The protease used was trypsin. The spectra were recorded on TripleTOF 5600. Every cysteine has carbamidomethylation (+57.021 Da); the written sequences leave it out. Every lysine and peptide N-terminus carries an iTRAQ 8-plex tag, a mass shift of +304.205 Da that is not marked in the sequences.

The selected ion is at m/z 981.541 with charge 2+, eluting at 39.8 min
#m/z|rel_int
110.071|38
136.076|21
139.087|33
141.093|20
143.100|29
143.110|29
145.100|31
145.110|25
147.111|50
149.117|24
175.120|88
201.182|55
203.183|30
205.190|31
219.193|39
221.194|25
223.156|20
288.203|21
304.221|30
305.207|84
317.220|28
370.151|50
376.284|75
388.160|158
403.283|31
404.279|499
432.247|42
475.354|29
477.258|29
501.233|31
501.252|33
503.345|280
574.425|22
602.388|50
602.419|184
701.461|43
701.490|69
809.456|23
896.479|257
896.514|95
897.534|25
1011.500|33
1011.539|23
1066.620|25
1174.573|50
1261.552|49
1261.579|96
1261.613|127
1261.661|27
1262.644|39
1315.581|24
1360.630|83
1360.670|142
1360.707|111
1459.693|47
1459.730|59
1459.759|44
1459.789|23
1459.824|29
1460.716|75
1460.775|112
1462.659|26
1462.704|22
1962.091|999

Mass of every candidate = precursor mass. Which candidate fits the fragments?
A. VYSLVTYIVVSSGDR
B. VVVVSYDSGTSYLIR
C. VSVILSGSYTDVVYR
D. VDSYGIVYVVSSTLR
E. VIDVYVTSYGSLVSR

VVVVSYDSGTSYLIR, candidate B. Matched ions (b and y): 2 for A, 14 for B, 2 for C, 3 for D and 2 for E.

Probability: 0.99
Assigned peaks: 136.08: imm(Y), 175.12: y1, 288.20: y2, 376.28: a1, 404.28: b1, 475.35: a2, 503.35: b2, 574.43: a3, 602.42: b3, 701.49: b4, 809.46: y7, 896.48: y8, 1011.50: y9, 1066.62: b7, 1174.57: y10, 1261.61: y11, 1360.67: y12, 1459.73: y13, 1962.09: prec